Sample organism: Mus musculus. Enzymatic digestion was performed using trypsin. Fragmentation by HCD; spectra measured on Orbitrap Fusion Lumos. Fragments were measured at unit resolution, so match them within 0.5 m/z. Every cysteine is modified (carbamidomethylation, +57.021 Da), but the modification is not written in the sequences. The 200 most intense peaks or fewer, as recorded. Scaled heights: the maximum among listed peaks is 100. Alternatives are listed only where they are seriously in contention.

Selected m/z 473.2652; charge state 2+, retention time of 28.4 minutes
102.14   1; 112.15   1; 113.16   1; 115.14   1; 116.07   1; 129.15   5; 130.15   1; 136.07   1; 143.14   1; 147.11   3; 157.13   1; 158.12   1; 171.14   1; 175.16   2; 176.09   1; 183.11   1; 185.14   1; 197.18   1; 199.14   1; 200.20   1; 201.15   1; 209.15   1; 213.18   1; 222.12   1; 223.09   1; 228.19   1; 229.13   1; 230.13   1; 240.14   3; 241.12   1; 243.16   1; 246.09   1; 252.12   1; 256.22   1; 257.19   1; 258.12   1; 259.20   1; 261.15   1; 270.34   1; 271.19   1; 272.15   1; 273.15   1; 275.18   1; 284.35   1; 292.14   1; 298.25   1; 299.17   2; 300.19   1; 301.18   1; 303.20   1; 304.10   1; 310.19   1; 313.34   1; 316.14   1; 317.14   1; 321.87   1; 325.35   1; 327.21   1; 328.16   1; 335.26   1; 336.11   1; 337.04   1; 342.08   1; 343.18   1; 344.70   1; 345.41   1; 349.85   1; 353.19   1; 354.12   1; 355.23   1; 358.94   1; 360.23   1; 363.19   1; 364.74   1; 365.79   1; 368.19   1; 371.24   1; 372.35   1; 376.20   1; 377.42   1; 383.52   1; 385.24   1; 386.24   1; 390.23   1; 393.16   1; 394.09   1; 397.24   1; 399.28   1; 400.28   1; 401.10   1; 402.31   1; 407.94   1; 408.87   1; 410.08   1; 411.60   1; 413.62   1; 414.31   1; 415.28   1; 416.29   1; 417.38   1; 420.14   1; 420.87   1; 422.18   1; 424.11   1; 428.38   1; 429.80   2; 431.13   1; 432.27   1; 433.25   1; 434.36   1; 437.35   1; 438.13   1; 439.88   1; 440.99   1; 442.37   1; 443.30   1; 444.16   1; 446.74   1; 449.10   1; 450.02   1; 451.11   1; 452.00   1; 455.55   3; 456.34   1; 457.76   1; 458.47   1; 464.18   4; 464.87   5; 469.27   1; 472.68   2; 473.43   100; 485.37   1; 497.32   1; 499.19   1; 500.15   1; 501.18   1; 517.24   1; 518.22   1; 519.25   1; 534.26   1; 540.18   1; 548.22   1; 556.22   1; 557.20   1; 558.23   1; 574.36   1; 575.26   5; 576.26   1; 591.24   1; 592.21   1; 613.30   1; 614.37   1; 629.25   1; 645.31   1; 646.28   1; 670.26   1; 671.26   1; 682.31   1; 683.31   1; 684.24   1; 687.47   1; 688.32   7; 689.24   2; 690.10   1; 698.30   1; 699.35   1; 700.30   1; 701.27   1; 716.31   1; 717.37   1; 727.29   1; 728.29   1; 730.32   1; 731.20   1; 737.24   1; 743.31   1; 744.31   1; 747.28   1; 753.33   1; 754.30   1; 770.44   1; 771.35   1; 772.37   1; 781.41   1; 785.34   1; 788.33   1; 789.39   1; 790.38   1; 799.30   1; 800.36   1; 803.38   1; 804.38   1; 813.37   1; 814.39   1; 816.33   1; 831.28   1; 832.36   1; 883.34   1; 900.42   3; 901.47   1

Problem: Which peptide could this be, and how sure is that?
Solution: QELSELVK
Chance of being right: 0.95
Close rivals: n/a

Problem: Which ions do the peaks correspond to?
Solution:
m/z 147.11: y1
m/z 246.09: y2
m/z 575.26: y5
m/z 688.32: y6
m/z 344.70: y6++
m/z 258.12: b2
m/z 371.24: b3
m/z 700.30: b6
m/z 799.30: b7
m/z 129.15: y1-H2O
m/z 229.13: y2-NH3
m/z 670.26: y6-H2O
m/z 240.14: b2-H2O
m/z 353.19: b3-H2O
m/z 464.18: precursor-H2O++
m/z 354.12: b3-H2O iso1
m/z 372.35: b3 iso1
m/z 576.26: y5 iso1
m/z 671.26: y6-H2O iso1
m/z 689.24: y6 iso1
m/z 701.27: b6 iso1
m/z 800.36: b7 iso1

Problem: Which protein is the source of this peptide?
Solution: Potassium channel subfamily T member 1 (Kcnt1, Q6ZPR4), residues 1114 to 1121.

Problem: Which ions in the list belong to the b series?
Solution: b2, b3, b6 and b7.

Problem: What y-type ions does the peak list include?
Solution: y1, y2, y5 and y6.